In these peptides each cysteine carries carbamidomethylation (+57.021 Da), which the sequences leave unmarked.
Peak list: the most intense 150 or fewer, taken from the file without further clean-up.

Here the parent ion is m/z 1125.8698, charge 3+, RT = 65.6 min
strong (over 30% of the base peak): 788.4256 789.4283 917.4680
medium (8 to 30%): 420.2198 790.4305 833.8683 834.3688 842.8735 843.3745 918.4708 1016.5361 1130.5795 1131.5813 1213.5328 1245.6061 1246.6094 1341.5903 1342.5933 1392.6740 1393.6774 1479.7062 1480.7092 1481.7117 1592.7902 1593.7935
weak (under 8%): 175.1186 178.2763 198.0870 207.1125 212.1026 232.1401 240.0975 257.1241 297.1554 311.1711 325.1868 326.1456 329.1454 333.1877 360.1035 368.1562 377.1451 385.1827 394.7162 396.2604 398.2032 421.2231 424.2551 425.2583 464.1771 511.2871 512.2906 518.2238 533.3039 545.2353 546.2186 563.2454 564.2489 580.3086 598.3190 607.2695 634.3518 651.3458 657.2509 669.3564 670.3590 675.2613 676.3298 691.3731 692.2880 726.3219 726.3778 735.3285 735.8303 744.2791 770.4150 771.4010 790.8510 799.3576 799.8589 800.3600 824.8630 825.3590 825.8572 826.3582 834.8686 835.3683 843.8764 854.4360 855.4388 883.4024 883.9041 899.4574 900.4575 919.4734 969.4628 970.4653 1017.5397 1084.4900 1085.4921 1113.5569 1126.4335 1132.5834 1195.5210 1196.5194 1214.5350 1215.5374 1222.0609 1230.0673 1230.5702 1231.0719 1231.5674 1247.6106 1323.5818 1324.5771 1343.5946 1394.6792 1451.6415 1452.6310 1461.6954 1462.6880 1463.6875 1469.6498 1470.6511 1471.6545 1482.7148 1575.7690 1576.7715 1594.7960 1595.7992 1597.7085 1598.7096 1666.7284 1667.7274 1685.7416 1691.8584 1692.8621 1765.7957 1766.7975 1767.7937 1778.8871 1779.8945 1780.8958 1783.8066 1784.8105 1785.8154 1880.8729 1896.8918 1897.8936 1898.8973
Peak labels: 175.12 y1 +R, 232.14 y2 +G, 333.19 y3 +T, 420.22 y4 +S, 533.30 y5 +I, 634.35 y6 +T, 691.37 y7 +G, 788.43 y8 +P, 394.72 y8(2+), 917.47 y9 +E, 1016.54 y10 +V, 1130.58 y11 +N, 1245.61 y12 +D, 1392.67 y13 +F, 1479.71 y14 +S, 1592.79 y15 +I, 1691.86 y16 +V, 1778.89 y17 +S, 325.19 b3 +LPN, 424.26 b4 +V, 511.29 b5 +S, 598.32 b6 +S, 669.36 b7 +A, 726.38 b8 +G, 854.44 b9 +Q, 969.46 b10 +D, 1084.49 b11 +D, 1213.53 b12 +E, 1341.59 b13 +Q, 1469.65 b14 +Q, 1597.71 b15 +Q, 1783.81 b17 +SV, 1896.89 b18 +I, 770.42 y8-H2O, 771.40 y8-NH3, 899.46 y9-H2O, 1113.56 y11-NH3, 1461.70 y14-H2O, 1462.69 y14-NH3, 1575.77 y15-NH3, 580.31 b6-H2O, 651.35 b7-H2O, 1195.52 b12-H2O, 1323.58 b13-H2O, 1451.64 b14-H2O, 1452.63 b14-NH3, 1666.73 b16-H2O, 1765.80 b17-H2O, 396.26 a4, 212.10 internal PN, 257.12 internal QQ, 311.17 internal PNV, 329.15 internal DNV, 360.10 internal DDE, 377.15 internal FDN, 385.18 internal QQQ, 398.20 internal PNVS, 464.18 internal SFDN, 421.22 y4 isotope, 425.26 b4 isotope, 512.29 b5 isotope, 670.36 b7 isotope, 789.43 y8 isotope, 790.43 y8 2nd isotope, 855.44 b9 isotope, 900.46 y9-H2O isotope, 918.47 y9 isotope, 919.47 y9 2nd isotope, 970.47 b10 isotope, 1017.54 y10 isotope, 1085.49 b11 isotope, 1131.58 y11 isotope, 1132.58 y11 2nd isotope, 1196.52 b12-H2O isotope, 1214.54 b12 isotope, 1215.54 b12 2nd isotope, 1246.61 y12 isotope, 1247.61 y12 2nd isotope, 1324.58 b13-H2O isotope, 1342.59 b13 isotope, 1343.59 b13 2nd isotope, 1393.68 y13 isotope, 1394.68 y13 2nd isotope, 1463.69 y14-NH3 isotope, 1470.65 b14 isotope, 1471.65 b14 2nd isotope, 1480.71 y14 isotope, 1481.71 y14 2nd isotope, 1482.71 y14 3rd isotope, 1576.77 y15-NH3 isotope, 1593.79 y15 isotope, 1594.80 y15 2nd isotope, 1595.80 y15 3rd isotope, 1598.71 b15 isotope, 1667.73 b16-H2O isotope, 1692.86 y16 isotope, 1766.80 b17-H2O isotope, 1767.79 b17-H2O 2nd isotope, 1779.89 y17 isotope, 1780.90 y17 2nd isotope, 1784.81 b17 isotope, 1785.82 b17 2nd isotope, 1897.89 b18 isotope, 1898.90 b18 2nd isotope
Candidates:
* LPNVSSAGQDDEQQQSVISFDNVEPGTISTGR (fairly high)
PTMs: none; Chemical formula: C140H223N41O56; Error: +0.4 ppm; Matched intensity: 81%; Bond coverage: 29 of 31; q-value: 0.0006; Source protein: DNA replication licensing factor MCM3 (MCM3, P24279); Taxon: Saccharomyces cerevisiae; Measured neutral mass: 3374.588 Da

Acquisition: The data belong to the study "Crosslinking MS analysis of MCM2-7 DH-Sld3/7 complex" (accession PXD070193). Sample organism: Saccharomyces cerevisiae. Sample details: run type: fraction series; material: purified MCM2-7 double hexamer-Sld3/Sld7 protein complex; treatment: BS3 crosslinking; dose: 5 mM BS3; extract: tryptic peptides, size exclusion enriched crosslinked peptides; fraction: SEC fraction 8. Peptides were generated by digestion with trypsin. Instrument used: Orbitrap Fusion Lumos.